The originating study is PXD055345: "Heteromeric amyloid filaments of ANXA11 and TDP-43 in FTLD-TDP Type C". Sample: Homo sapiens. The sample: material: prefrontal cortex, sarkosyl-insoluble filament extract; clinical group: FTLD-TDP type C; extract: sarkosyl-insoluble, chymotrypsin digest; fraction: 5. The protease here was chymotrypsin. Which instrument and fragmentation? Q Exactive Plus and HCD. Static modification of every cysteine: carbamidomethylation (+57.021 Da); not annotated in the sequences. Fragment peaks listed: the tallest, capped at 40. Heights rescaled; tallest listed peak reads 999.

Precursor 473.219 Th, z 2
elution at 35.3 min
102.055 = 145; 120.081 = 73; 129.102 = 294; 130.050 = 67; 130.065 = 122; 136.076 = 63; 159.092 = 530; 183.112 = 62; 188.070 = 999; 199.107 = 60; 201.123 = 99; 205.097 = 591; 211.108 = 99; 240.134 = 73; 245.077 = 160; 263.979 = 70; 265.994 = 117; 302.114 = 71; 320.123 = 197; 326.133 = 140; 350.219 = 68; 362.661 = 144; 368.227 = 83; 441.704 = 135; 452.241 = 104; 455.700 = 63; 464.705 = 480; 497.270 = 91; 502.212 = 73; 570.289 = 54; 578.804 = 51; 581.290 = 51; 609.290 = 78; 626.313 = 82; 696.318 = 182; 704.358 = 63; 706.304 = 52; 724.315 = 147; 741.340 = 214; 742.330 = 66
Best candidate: [-17.0265]-QKKEEDW (0.99)
Calculated mass: 944.4240 Da
Cleavages seen: 5 of 6
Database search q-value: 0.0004
Protein match: Myelin-associated oligodendrocyte basic protein (MOBP, Q13875)
Taxon: Homo sapiens
Precursor neutral mass: 944.423 Da
Order taken from the database: Q1-K2
Fragment assignments: y1 205.097 | immonium W 159.092 | prec-17^2 464.705 | b6 741.340 | y2 320.123 | internal-ED 245.077 | b6-17 724.315 | immonium E 102.055 | b6-17^2 362.661 | b4 497.270 | b3 368.227 | b5 626.313 | b5-17 609.290 | b2 240.134 | internal-KEED 502.212 | y2-18 302.114 | b3-18 350.219 | y5 706.304